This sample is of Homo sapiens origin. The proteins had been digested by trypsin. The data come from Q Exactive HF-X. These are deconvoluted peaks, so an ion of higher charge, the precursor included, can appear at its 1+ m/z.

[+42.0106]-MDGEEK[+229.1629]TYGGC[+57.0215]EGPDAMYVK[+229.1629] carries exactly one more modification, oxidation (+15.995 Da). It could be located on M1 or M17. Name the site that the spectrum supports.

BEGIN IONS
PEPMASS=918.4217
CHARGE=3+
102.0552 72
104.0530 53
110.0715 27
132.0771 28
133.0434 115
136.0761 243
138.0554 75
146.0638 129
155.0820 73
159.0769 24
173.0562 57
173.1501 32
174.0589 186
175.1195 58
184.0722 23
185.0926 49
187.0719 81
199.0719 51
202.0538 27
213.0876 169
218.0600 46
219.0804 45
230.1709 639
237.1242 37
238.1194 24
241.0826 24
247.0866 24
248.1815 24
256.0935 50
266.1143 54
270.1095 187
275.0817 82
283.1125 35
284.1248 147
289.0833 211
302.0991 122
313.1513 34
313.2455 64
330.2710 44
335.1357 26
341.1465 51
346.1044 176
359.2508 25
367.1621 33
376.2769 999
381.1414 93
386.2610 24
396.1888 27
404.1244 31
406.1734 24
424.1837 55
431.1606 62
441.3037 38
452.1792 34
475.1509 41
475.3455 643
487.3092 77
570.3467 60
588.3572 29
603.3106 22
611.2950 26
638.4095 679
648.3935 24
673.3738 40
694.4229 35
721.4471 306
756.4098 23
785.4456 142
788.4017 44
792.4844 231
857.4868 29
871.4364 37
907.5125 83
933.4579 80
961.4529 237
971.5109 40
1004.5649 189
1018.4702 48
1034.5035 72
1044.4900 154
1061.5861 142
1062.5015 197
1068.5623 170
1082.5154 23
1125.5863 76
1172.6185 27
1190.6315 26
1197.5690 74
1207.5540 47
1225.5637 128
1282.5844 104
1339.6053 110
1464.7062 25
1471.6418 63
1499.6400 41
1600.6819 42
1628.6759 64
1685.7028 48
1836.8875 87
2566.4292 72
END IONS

The assignment to M17 agrees with b2+ at 289.0833, b6+ at 961.4529 and b7+ at 1062.5015, while the assignment to M1 does not. Site = M17; peptide = [+42.0106]-MDGEEK[+229.1629]TYGGC[+57.0215]EGPDAM[+15.9949]YVK[+229.1629].

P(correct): 99%
Fragment ions:
mz,ion
376.28,y1+
638.41,y3+
475.35,y2+
230.17,tag ion
721.45,y4-CH4SO+
136.08,imm Y
961.45,b6+
792.48,y5-CH4SO+
289.08,b2+
1062.50,b7+
1004.56,y7-CH4SO+
270.11,int GPD
174.06,b1+
346.10,b3+
1068.56,y7+
213.09,int PD
1044.49,b7-H2O+
284.12,int EGP
785.45,y4+
1061.59,y8-CH4SO+
146.06,a1+
1225.56,b8+
302.10,int DGE
133.04,imm C(cam)
1339.61,b10+
1282.58,b9+
907.51,y6-CH4SO+
275.08,int GGC[+57.0215]
187.07,int GE
933.46,a6+
487.31,int EK[+229.1629]
1125.59,y8+
1197.57,a8+
155.08,int GP
1034.50,a7+
102.06,imm E
1628.68,b12+
1471.64,a11+
431.16,int PDAM[+15.9949]
570.35,int EK[+229.1629]T-H2O
173.06,int DG
266.11,int EGP-H2O
104.05,imm M
341.15,int GPDA
185.09,int PD-CO
1685.70,b13+
1207.55,b8-H2O+
218.06,int GC[+57.0215]
219.08,int AM[+15.9949]
1600.68,a12+
475.15,b4+
1499.64,b11+
673.37,int GEEK[+229.1629]
971.51,y6+
404.12,int GGC[+57.0215]E
588.36,int EK[+229.1629]T
1190.63,y9-CH4SO+
359.25,y1-NH3+
1464.71,y12-CH4SO+
159.08,int GE-CO